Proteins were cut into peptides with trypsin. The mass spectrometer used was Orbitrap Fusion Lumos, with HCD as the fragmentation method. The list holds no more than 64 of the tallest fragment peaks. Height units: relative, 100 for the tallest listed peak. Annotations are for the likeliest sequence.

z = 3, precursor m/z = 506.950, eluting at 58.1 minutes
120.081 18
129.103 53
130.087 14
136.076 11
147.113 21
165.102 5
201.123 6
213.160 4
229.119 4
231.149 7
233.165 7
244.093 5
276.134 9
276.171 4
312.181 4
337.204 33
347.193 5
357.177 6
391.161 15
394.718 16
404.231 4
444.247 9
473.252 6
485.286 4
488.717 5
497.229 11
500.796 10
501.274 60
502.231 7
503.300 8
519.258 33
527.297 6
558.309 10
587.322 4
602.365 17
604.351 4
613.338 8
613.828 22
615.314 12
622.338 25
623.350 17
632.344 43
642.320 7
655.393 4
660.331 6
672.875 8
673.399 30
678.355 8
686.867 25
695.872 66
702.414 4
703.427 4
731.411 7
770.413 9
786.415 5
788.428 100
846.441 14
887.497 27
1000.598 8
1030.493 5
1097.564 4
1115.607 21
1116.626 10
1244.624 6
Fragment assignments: 147.113 = y1, 347.193 = y3, 503.300 = y4, 602.365 = y5, 673.399 = y6, 337.204 = y6^2, 788.428 = y7, 394.718 = y7^2, 887.497 = y8, 444.247 = y8^2, 500.796 = y9^2, 1115.607 = y10, 558.309 = y10^2, 695.872 = y12^2, 276.171 = b2, 404.231 = b3, 519.258 = b4, 632.344 = b5, 731.411 = b6, 846.441 = b7, 622.338 = b11^2, 686.867 = b12^2, 129.103 = y1-H2O, 130.087 = y1-NH3, 485.286 = y4-H2O, 655.393 = y6-H2O, 770.413 = y7-H2O, 502.231 = b4-NH3, 615.314 = b5-NH3, 613.338 = b11-H2O^2, 613.828 = b11-NH3^2, 678.355 = b12-NH3^2, 604.351 = a5, 501.274 = prec-NH3^3, 201.123 = int(DL-CO), 213.160 = int(LV), 229.119 = int(DL), 244.093 = int(QD), 276.134 = int(FQ), 357.177 = int(QDL), 391.161 = int(FQD), 120.081 = F immonium
Ranking:
- KFQDLVDAVRAEK	confident
PTMs: none
Cleavages seen: 12 of 12
Neutral mass: 1517.828 Da